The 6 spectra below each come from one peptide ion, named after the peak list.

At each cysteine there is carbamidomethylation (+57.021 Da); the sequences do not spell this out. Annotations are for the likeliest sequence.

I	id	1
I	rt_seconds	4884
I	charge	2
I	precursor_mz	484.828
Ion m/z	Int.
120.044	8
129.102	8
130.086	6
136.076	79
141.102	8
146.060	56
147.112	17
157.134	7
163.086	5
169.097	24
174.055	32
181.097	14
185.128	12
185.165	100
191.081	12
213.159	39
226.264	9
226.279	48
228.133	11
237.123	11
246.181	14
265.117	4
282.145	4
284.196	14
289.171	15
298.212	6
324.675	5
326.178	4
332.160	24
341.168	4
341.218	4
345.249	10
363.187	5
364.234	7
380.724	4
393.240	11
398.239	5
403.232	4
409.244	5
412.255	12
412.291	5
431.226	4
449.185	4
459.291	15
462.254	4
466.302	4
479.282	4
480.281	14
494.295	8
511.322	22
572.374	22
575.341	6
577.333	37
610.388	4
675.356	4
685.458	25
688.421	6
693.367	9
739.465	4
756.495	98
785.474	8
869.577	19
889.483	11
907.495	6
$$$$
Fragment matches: y1 = 147.112; y2 = 246.181; y3 = 345.249; y4 = 459.291; y5 = 572.374; y6 = 685.458; y7 = 756.495; y8 = 869.577; b2 = 213.159; b3 = 284.196; y1-H2O = 129.102; y1-NH3 = 130.086; y7-NH3 = 739.465; a2 = 185.165; internal-LAL = 298.212; internal-LLN = 341.218; internal-ALLN = 412.255
Candidate: VLALLNVVK (confidence 99%)

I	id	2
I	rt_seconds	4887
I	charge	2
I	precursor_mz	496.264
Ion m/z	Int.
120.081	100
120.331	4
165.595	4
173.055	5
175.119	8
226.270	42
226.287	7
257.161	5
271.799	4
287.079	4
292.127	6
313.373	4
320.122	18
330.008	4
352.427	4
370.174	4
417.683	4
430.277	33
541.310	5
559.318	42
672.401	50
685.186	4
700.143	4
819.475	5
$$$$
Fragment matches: y1 = 175.119; y4 = 430.277; y5 = 559.318; y6 = 672.401; y7 = 819.475; b2 = 173.055; b3 = 320.122; y2-NH3 = 257.161; y5-H2O = 541.310; a3 = 292.127; immonium F = 120.081
Candidate: DGFLEGVVR (confidence 99%)

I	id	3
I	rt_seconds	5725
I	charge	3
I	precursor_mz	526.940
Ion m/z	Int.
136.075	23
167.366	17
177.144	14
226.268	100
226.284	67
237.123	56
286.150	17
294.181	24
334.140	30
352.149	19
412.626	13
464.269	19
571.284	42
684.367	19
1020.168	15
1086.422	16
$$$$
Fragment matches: y2 = 294.181; y4 = 571.284; y4++ = 286.150; y5 = 684.367; b3 = 352.149; b3-H2O = 334.140; a2 = 237.123; immonium Y = 136.075
Candidate: TYSILTESIYNFK (confidence 90%)

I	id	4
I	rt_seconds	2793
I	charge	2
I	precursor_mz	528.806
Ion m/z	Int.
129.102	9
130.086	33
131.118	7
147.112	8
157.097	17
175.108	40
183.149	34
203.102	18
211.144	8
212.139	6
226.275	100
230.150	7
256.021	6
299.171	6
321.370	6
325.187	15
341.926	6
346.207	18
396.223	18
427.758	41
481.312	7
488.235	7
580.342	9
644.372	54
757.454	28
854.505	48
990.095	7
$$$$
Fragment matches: y1 = 147.112; y3 = 346.207; y6 = 644.372; y7 = 757.454; y8 = 854.505; y8++ = 427.758; b2 = 203.102; y1-H2O = 129.102; y1-NH3 = 130.086; a2 = 175.108; internal-PL-CO = 183.149; internal-PL = 211.144; internal-LNA = 299.171; internal-PLN = 325.187; internal-PLNA = 396.223; internal-PLNAIA = 580.342
Candidate: TTPLNAIAQK (confidence 99%)

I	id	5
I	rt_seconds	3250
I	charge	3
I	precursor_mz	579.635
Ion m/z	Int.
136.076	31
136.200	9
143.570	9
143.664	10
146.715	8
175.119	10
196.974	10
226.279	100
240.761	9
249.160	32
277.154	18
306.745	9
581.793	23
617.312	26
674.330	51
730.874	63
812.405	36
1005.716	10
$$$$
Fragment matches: y1 = 175.119; y10++ = 581.793; y11++ = 617.312; y12++ = 674.330; y13++ = 730.874; y14++ = 812.405; b2 = 277.154; a2 = 249.160; immonium Y = 136.076
Candidate: IYLNAGTGCRPVPYR (confidence 90%)

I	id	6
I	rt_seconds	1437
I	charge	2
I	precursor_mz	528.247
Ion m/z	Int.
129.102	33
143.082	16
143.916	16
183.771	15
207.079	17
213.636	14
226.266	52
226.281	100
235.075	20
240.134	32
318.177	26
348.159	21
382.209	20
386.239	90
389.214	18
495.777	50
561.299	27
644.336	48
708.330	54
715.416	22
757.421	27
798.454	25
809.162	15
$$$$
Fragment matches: y4 = 318.177; y5 = 389.214; y7 = 561.299; y8 = 708.330; b2 = 235.075; b3 = 348.159; y1-H2O = 129.102; y8-CH4SO = 644.336; y9-CH4SO = 757.421; a2 = 207.079
Candidate: M(ox)SIM(ox)ATAGGGK (confidence 99%)

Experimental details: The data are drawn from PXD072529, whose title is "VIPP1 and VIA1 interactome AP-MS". The study's record names Synechocystis sp. PCC 6803 and Chlamydomonas reinhardtii. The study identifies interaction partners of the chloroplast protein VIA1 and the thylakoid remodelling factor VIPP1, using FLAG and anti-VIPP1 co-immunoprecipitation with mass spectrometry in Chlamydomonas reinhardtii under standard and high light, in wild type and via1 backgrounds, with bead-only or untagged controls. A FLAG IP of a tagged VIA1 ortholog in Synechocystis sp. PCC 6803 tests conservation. The digestion used trypsin. Fragmentation | HCD.